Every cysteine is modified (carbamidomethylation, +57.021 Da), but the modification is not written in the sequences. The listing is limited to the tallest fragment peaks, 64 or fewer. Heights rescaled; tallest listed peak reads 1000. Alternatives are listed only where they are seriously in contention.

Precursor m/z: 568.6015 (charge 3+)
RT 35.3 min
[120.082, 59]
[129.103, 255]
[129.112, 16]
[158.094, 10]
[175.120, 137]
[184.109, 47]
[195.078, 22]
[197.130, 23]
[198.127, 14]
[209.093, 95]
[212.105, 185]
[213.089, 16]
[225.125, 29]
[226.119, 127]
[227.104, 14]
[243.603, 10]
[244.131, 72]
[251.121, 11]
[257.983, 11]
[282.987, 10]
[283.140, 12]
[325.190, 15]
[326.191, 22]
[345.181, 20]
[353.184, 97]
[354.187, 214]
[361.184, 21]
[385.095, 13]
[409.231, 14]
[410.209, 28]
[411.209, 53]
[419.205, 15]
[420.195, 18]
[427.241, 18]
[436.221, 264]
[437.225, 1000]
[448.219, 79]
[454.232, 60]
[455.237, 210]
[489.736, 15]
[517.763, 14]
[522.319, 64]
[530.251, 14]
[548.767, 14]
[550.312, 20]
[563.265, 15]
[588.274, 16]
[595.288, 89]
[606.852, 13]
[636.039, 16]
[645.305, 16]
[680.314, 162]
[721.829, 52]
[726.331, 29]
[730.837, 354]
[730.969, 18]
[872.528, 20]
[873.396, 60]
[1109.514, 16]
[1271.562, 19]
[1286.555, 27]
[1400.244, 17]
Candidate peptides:
1. DKTASRGDFMFSADR - 0.99
PTMs: none; Monoisotopic mass: 1702.7733 Da; Mass error: +5.5 ppm; Bond coverage: 8 of 14; From protein: Uracil phosphoribosyltransferase homolog (UPRT, Q96BW1); Position in protein: 128-142; Organism: Homo sapiens; Observed mass: 1702.783 Da; Residues whose order the peaks leave open: D1-K2, A4-D8, A13-D14
Annotated peaks:
- 730.84: y13(2+)
- 680.31: y12(2+)
- 175.12: y1
- 226.12: b2-H2O
- 595.29: y5
- 448.22: y4
- 244.13: b2
- 873.40: y7
- 120.08: immonium F
- 721.83: y13-H2O(2+)
- 726.33: y6
- 361.18: y3
- 345.18: b3
- 1271.56: y11-NH3
- 1109.51: b10
- 489.74: b9(2+)
- 227.10: b2-NH3
- 158.09: y1-NH3

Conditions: Taxonomy: Homo sapiens. Protein cleavage by trypsin. Fragmentation = HCD.